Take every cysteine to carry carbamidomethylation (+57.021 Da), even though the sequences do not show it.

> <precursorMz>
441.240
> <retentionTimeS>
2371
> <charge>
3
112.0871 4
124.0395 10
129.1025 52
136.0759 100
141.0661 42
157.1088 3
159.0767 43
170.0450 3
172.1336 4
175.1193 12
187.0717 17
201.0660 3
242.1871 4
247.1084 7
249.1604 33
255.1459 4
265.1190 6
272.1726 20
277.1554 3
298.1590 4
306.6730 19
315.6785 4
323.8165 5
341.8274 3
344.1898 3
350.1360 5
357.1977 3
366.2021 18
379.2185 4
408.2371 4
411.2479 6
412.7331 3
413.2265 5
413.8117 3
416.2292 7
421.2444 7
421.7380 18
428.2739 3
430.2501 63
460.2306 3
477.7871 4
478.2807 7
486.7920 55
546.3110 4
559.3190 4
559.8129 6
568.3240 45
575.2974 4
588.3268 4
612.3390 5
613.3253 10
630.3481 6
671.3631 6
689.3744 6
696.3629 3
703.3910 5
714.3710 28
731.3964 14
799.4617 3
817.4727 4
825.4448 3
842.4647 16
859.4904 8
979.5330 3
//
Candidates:
  GEYIKTW[Oxidation]RPR	0.90
Formula: C60H92N18O16; Monoisotopic mass: 1320.6939 Da; Share of listed intensity explained: 73%; Bond coverage: 8 of 9; Order taken from the database: G1-E2
Fragment ions: 112.0871 (immonium R-NH3); 136.0759 (immonium Y); 157.1088 (y1-H2O+); 159.0767 (a2+); 175.1193 (y1+); 187.0717 (b2+); 242.1871 (int(IK)); 249.1604 (int(YI-CO)); 255.1459 (y2-NH3+); 272.1726 (y2+); 277.1554 (int(YI)); 315.6785 (y4++); 350.1360 (b3+); 357.1977 (y5-H2O++); 366.2021 (y5++); 379.2185 (y8+++); 411.2479 (y3-NH3+); 421.2444 (y6-H2O++); 421.7380 (y6-NH3++); 428.2739 (y3+); 430.2501 (y6++); 460.2306 (int(TW[Oxidation]R)); 477.7871 (y7-H2O++); 478.2807 (y7-NH3++); 486.7920 (y7++); 559.3190 (y8-H2O++); 559.8129 (y8-NH3++); 568.3240 (y8++); 588.3268 (int(KTW[Oxidation]R)); 612.3390 (y4-H2O+); 613.3253 (y4-NH3+); 630.3481 (y4+); 714.3710 (y5-NH3+); 731.3964 (y5+); 842.4647 (y6-NH3+); 859.4904 (y6+)

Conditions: Sample species: Homo sapiens. Conditions of this sample: strain: HEK293T; material: cells; genotype: HA-AKT1 overexpression; time: 48 h post transfection; extract: HA immunoprecipitation, AKT1 gel band. Proteins were proteolysed with trypsin. Acquired on Orbitrap Fusion Lumos with HCD.